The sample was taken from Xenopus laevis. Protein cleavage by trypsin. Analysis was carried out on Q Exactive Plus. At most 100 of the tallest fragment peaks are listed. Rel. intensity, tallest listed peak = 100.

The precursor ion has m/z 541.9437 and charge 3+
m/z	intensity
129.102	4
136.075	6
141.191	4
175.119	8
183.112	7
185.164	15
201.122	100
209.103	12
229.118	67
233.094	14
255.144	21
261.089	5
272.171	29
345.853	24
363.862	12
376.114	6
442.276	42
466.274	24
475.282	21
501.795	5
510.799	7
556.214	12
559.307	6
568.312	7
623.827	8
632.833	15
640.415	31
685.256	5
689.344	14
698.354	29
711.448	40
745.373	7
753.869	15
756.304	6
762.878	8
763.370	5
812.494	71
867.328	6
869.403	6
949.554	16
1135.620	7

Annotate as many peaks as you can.
175.119: y1 | 272.171: y2 | 442.276: y4 | 640.415: y6 | 711.448: y7 | 812.494: y8 | 949.554: y9 | 475.282: y9^2+ | 510.799: y10^2+ | 1135.620: y11 | 568.312: y11^2+ | 632.833: y12^2+ | 698.354: y13^2+ | 762.878: y14^2+ | 229.118: b2 | 255.144: y2-17 | 466.274: y9-18^2+ | 501.795: y10-18^2+ | 559.307: y11-18^2+ | 623.827: y12-18^2+ | 689.344: y13-18^2+ | 753.869: y14-18^2+ | 201.122: a2 | 209.103: AH internal | 233.094: EM-28 internal | 261.089: EM internal | 376.114: MED internal

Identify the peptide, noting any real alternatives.
VEMEDAHTAVVGIPR
Assignment confidence: 0.99
Other possibilities: none close

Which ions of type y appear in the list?
y1, y2, y4, y6, y7, y8, y9, y10, y11, y12, y13 and y14.

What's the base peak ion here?
That's a2 at m/z 201.122, in other words the first 2 residues (VE), charge 1+, minus CO.

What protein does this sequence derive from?
Protein phosphatase 1B (ppm1b.L, A0A8J0V890), residues 34 to 48; the same sequence is also encoded elsewhere (other genes: 1).